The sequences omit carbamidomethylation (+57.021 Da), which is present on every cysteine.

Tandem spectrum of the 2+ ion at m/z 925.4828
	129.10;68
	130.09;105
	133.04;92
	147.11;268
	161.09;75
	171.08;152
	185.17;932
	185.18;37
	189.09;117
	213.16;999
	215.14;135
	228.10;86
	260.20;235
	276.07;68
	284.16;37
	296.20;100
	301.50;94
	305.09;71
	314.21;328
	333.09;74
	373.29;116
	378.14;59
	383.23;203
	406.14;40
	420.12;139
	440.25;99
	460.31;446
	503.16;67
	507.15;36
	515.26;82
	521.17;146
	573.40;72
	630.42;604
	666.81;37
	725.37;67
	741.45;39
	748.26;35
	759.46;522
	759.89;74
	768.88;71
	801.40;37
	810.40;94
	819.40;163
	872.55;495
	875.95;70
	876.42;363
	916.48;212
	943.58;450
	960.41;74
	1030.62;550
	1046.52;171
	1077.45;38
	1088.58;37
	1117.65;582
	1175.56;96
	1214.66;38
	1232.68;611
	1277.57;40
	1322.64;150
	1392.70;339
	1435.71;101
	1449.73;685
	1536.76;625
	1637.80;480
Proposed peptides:
  VLTSGCDSSALEGLSLIK, probability 99%
Molecular formula: C78H136N20O29S
Calculated mass: 1848.9503 Da
Matched intensity: 86%
Measured neutral mass: 1848.951 Da
Fragment annotation:
	129.10;68 y1-H2O
	130.09;105 y1-NH3
	133.04;92 Imm-C(cam)
	147.11;268 y1
	161.09;75 int(TS-CO)
	171.08;152 int(TS-H2O)
	185.17;932 a2
	185.18;37 none
	189.09;117 int(TS)
	213.16;999 b2
	215.14;135 int(LT)
	228.10;86 none
	260.20;235 y2
	276.07;68 int(CD)
	284.16;37 none
	296.20;100 b3-H2O
	301.50;94 none
	305.09;71 int(SGC)
	314.21;328 b3
	333.09;74 int(GCD)
	373.29;116 none
	378.14;59 none
	383.23;203 b4-H2O
	406.14;40 int(TSGC)
	420.12;139 int(SGCD)
	440.25;99 b5-H2O
	460.31;446 y4
	503.16;67 none
	507.15;36 none
	515.26;82 none
	521.17;146 none
	573.40;72 y5
	630.42;604 y6
	666.81;37 none
	725.37;67 y14^2
	741.45;39 y7-H2O
	748.26;35 none
	759.46;522 y7
	759.89;74 none
	768.88;71 y15^2
	801.40;37 none
	810.40;94 y16-H2O^2
	819.40;163 y16^2
	872.55;495 y8
	875.95;70 y17^2
	876.42;363 none
	916.48;212 precursor-H2O^2
	943.58;450 y9
	960.41;74 b10-H2O
	1030.62;550 y10
	1046.52;171 none
	1077.45;38 none
	1088.58;37 none
	1117.65;582 y11
	1175.56;96 none
	1214.66;38 y12-H2O
	1232.68;611 y12
	1277.57;40 b13
	1322.64;150 none
	1392.70;339 y13
	1435.71;101 none
	1449.73;685 y14
	1536.76;625 y15
	1637.80;480 y16

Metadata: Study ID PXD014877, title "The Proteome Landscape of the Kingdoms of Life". Sample conditions: organism: Gallus gallus; fraction: high-pH fraction 7. The proteins had been digested by trypsin. Fragmentation by HCD; spectra measured on Q Exactive.